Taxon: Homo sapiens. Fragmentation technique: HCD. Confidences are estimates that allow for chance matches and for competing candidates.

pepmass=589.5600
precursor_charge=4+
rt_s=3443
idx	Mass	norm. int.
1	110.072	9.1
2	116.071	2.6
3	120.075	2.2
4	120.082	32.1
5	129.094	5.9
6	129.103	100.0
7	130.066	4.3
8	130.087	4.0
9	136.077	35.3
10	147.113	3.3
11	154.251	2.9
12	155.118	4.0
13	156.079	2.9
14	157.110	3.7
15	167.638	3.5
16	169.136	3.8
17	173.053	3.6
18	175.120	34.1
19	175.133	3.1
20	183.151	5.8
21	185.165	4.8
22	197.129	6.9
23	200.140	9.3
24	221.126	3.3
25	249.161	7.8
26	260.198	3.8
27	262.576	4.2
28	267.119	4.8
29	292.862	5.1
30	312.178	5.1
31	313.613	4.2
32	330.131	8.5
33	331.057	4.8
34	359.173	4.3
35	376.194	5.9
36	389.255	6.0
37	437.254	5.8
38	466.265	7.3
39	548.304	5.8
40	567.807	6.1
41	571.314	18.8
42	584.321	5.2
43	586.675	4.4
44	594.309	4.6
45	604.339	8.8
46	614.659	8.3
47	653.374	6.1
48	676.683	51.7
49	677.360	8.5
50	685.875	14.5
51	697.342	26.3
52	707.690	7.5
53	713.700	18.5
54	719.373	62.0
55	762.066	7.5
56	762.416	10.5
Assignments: y1 +R at 175.12, y3 +NS at 376.19, y6 +PSH at 697.34, y10(2+) at 604.34, y11(2+) +Y at 685.88, y14(3+) +WRE at 614.66, y15(3+) +W at 676.68, y16(3+) +Q at 719.37, y17(3+) +K at 762.07, b2 +AK at 200.14, y1-18 at 157.11, y3-17 at 359.17, y11-17(2+) at 677.36, Imm-H at 110.07, Imm-Y at 136.08
Peptide: AKQWWREYLQIRPSHNSR (90%)
Mods: none | Calculated mass: 2354.2145 Da | Error: -1.5 ppm | Bonds covered: 9 of 17 | Protein match: Centrosomal protein of 76 kDa (CEP76, Q8TAP6) | Residues: 287-304 | Species: Homo sapiens | Neutral mass: 2354.211 Da | Residues the ladder does not order: W5-E7, L9-R12, P13-H15, N16-S17